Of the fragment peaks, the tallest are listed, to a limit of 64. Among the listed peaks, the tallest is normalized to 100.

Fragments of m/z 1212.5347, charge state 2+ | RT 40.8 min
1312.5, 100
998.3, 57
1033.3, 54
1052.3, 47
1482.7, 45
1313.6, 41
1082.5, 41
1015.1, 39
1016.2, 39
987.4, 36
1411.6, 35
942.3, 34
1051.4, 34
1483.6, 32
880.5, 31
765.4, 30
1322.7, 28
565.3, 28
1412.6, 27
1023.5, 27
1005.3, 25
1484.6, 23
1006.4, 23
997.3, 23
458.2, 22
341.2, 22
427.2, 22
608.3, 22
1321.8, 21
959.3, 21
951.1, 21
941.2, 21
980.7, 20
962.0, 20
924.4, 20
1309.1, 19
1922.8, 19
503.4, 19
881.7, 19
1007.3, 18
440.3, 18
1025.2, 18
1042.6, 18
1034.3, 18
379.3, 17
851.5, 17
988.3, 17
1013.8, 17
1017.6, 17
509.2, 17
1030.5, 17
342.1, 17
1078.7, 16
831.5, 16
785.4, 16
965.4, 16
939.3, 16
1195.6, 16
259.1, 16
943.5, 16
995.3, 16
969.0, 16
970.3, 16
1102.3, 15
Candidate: ISGNMPNEVAVTESDDAEGEGFR 90%
Mods: none
Molecular formula: C99H154N28O41S
Calculated mass: 2423.0547 Da
Error: +0.1 ppm
Bonds covered: 10 of 22
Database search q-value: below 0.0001
Measured neutral mass: 2423.055 Da
Peak identities:
1312.5,y12
1482.7,y14
1313.6,y12 M+1
1082.5,y10
1411.6,y13
942.3,b9
1483.6,y14 M+1
880.5,y8
765.4,y7
565.3,y5
924.4,b9-H2O
503.4,b5
379.3,y3
1195.6,b12-H2O
943.5,b9 M+1
995.3,y9

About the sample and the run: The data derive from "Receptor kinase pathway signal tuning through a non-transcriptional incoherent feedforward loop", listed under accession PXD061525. Organism: Arabidopsis thaliana. The study asks how CLE45 peptide signalling through the receptor kinase BAM3 regulates its downstream effector MAKR5 in Arabidopsis vascular development. MAKR5-GFP was immunoprecipitated from wild-type or bam3-2 backgrounds after mock or CLE45 treatment in three experiments (roots, seedlings, VISUAL-assay cotyledons). Interactors and MAKR5 phosphorylation were analysed by LC-MS/MS. Sample details: treatment: CLE45 peptide; material: roots; dose: 20 nM; time: 3 h treatment; extract: anti-GFP immunoprecipitate, gel lane 15-250 kDa. Proteins were subjected to digestion with trypsin. Tandem mass spectra were obtained on Orbitrap Fusion. Low-resolution MS/MS; allow 0.5 m/z on fragment masses.